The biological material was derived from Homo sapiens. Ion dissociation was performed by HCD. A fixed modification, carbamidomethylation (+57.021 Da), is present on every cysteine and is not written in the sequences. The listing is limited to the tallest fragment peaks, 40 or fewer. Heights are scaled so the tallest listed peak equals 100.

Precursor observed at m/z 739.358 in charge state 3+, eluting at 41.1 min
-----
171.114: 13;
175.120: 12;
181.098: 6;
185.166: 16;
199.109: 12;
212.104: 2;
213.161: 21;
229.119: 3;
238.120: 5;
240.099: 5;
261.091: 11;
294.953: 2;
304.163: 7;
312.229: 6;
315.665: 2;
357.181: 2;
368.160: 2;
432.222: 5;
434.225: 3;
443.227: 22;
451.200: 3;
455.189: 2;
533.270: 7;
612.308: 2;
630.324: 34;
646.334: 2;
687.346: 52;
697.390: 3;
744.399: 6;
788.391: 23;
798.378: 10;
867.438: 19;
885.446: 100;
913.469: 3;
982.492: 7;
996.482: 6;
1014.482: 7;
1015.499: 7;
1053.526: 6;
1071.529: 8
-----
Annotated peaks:
175.120  y1
304.163  y2
432.222  y3
533.270  y4
630.324  y5
315.665  y5^2+
687.346  y6
788.391  y7
885.446  y8
443.227  y8^2+
1014.482  y9
213.161  b2
312.229  b3
697.390  b6
913.469  b8
1071.529  b10
612.308  y5-H2O
867.438  y8-H2O
434.225  y8-H2O^2+
996.482  y9-H2O
982.492  b9-H2O
1053.526  b10-H2O
185.166  a2
171.114  PT-CO internal
181.098  PT-H2O internal
199.109  PT internal
229.119  VE internal
261.091  ME internal
357.181  VEQ internal
Putative peptide: VLVEQQTDSAMEPTGPTQER, probability 0.99
PTMs: none | Formula: C91H150N26O36S | Matched intensity: 90% | Taxon: Homo sapiens | Neutral mass: 2215.052 Da